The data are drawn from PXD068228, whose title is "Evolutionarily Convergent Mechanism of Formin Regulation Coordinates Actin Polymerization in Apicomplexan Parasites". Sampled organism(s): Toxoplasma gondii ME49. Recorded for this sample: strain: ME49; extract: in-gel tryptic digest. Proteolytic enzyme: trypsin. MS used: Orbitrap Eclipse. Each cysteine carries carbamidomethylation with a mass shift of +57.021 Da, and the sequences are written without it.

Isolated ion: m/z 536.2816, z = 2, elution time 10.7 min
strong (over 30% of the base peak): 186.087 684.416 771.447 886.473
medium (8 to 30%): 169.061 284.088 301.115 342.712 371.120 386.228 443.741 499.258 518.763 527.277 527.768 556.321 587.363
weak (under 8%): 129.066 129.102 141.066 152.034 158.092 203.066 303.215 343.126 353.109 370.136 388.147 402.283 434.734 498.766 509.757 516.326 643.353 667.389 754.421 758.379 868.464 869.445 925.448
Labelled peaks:
  129.102 y1-18
  158.092 a2
  169.061 b2-17
  186.087 b2
  203.066 int. DS
  284.088 b3-17
  301.115 b3
  303.215 y2
  342.712 y6^2
  370.136 b4-18
  371.120 b4-17
  386.228 y7^2
  388.147 b4
  402.283 y3
  434.734 y8-18^2
  443.741 y8^2
  498.766 y9-18^2
  499.258 y9-17^2
  516.326 y4
  527.277 prec-18^2
  527.768 prec-17^2
  587.363 y5
  667.389 y6-17
  684.416 y6
  754.421 y7-17
  771.447 y7
  868.464 y8-18
  869.445 y8-17
  886.473 y8
  925.448 b9
Candidates, best first:
  GQDSPANVRK - 0.99
Modifications: none
Formula: C43H74N16O16
Calculated mass: 1070.5469 Da
Explained intensity: 89%
Protein match: Rhoptry neck protein RON5 (RON5, S8ERS3)
Species: Toxoplasma gondii
Neutral mass: 1070.549 Da
Order not shown by the fragments: G1-Q2